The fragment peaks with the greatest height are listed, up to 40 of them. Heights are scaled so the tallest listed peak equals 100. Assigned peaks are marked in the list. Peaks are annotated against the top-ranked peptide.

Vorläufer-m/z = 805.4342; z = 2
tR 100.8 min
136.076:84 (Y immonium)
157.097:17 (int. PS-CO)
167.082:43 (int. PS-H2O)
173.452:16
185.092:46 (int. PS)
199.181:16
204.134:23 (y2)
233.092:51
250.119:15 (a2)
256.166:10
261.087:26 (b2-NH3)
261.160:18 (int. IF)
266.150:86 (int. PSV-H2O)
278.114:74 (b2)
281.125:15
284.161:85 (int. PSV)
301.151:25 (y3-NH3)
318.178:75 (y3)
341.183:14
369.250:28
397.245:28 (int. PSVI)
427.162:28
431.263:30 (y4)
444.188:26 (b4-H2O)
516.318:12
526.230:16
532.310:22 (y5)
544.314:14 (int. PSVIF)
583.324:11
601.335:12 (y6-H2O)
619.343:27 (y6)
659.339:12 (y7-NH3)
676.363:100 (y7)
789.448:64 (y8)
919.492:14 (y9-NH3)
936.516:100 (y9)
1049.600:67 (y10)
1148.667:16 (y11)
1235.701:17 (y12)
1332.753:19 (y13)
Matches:
#1 YNPSVIFLGSTINGK - 85%
#2 YNPSVIFLGSTLNGK - 10%
The sequence fits with Ile and with Leu.
Mods: none
Formula: C74H116N18O22
Calculated mass: 1608.8512 Da
Cleavages seen: 12 of 14
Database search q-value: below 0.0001

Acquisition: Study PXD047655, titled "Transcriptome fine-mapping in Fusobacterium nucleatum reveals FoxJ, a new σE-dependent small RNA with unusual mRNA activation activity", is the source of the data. The sample derives from Fusobacterium nucleatum subsp. nucleatum ATCC 23726. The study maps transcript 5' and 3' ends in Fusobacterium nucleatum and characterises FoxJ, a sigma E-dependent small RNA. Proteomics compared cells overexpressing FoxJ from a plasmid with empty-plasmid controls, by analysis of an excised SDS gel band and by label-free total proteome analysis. Experimental condition: strain: ATCC 23726; material: cells; genome: NZ_CP028109.1. enzyme=trypsin. Fragmentation: HCD; instrument: Orbitrap Fusion.